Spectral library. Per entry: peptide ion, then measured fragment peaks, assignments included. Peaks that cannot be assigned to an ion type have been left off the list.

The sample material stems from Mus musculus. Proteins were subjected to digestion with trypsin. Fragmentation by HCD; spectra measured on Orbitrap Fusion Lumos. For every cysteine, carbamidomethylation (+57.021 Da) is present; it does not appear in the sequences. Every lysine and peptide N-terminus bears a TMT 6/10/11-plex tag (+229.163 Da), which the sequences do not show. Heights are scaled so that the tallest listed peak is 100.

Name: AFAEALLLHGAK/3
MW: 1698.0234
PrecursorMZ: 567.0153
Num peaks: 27
110.0714 10 imm H
120.0808 3 imm F
195.0874 7 internal HG
223.1548 4 internal LH-CO
230.1699 35 cleaved tag
251.1501 5 internal LH
273.2118 4 a1
301.2072 8 b1
308.1712 2 internal LHG
321.2000 32 y4²⁺
376.2753 30 y1
377.7415 3 y5²⁺
420.2799 3 a2
447.3124 18 y2
448.2753 11 b2
504.3338 100 y3
519.3126 13 b3
620.3624 3 a4
641.3926 43 y4
648.3548 47 b4
691.3978 5 a5
719.3917 80 b5
754.4755 11 y5
804.4811 7 a6
832.4754 67 b6
945.5589 28 b7
1058.6432 5 b8
Probability correct: 99%

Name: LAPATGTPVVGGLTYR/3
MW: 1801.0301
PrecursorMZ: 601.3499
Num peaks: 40
159.0763 5 internal TG
169.1335 33 internal PV-CO
175.1188 13 y1
197.1283 25 internal PV
214.1184 4 internal VGG
230.1700 23 cleaved tag
237.1233 4 internal TY-CO
265.1181 4 internal TY
296.1967 4 internal PVV
315.2586 8 a1
321.1553 9 y2-NH3
338.1820 4 y2
343.2538 29 b1
386.2957 7 a2
410.2389 4 internal PVVGG
414.2910 88 b2
422.2033 7 y3-NH3
439.2298 5 y3
511.3439 5 b3
552.3132 4 y4
554.3855 11 a4
582.3807 49 b4
609.3347 18 y5
649.3284 4 y6-NH3
655.4329 5 a5
665.4172 7 b5-H2O
666.3561 77 y6
683.4279 27 b5
712.4550 4 a6
722.4399 5 b6-H2O
740.4494 41 b6
748.3963 4 y7-NH3
765.4244 100 y7
813.5022 16 a7
823.4869 19 b7-H2O
841.4973 33 b7
864.4926 32 y8
944.5204 4 y9-NH3
961.5452 73 y9
1037.6167 4 b9
Probability correct: 99%

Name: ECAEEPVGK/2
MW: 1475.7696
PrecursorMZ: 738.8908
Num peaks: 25
230.1700 100 cleaved tag
232.0747 5 internal CA
331.2174 17 a1
359.2123 26 b1
361.1169 5 internal CAE
376.2754 31 y1
433.2965 31 y2
491.2490 13 a2
519.2423 17 b2
532.3665 6 y3
562.2842 11 a3
590.2804 15 b3
629.4181 69 y4
691.3263 15 a4
719.3223 35 b4
729.8868 8 p-H2O²⁺
758.4602 13 y5
820.3708 32 a5
848.3648 57 b5
887.5038 6 y6
945.4172 14 b6
1016.4880 5 a7
1044.4874 9 b7
1101.5161 6 b8
1118.5751 12 y8
Probability correct: 99%

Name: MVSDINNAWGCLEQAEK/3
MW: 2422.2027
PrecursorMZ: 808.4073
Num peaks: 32
159.0917 41 imm W
218.0594 12 internal GC
229.0924 6 internal NN
229.1179 4 internal DI
230.1700 56 cleaved tag
243.1332 6 internal LE
258.1227 4 internal AW
331.1423 5 internal GCL
333.2151 6 a1
361.2105 20 b1
376.2754 49 y1
432.2839 4 a2
460.2786 22 b2
505.3176 41 y2
547.3093 9 b3
576.3547 43 y3
644.3266 5 b4-H2O
662.3371 100 b4
686.4007 4 y4-H2O
687.3845 16 y4-NH3
704.4133 27 y4
775.4210 28 b5
815.4457 10 y5-H2O
833.4554 25 y5
889.4642 36 b6
946.5385 8 y6
975.5143 10 a7
1003.5079 27 b7
1046.5470 7 a8
1057.5140 5 b8-NH3
1074.5447 35 b8
1163.5890 15 y8
Probability correct: 99%

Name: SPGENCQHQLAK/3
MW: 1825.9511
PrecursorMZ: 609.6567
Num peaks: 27
110.0714 26 imm H
133.0429 7 imm C(cam)
230.1699 95 cleaved tag
266.1241 22 internal QH
289.2074 18 a1
317.2020 54 b1
376.2751 71 y1
398.1664 8 internal PGEN
413.2611 8 y5²⁺
447.3122 94 y2
471.2754 17 b3
560.3962 100 y3
570.2609 10 b8²⁺
572.3240 7 a4
600.3177 51 b4
634.2878 14 b9²⁺
634.7889 19 b9²⁺ 13C
671.4259 21 y4-NH3
688.4543 52 y4
714.3606 47 b5
825.5117 17 y5
846.3943 14 a6
874.3902 22 b6
875.3922 22 b6 13C
974.4579 15 a7
1002.4482 42 b7
1003.4515 47 b7 13C
Probability correct: 99%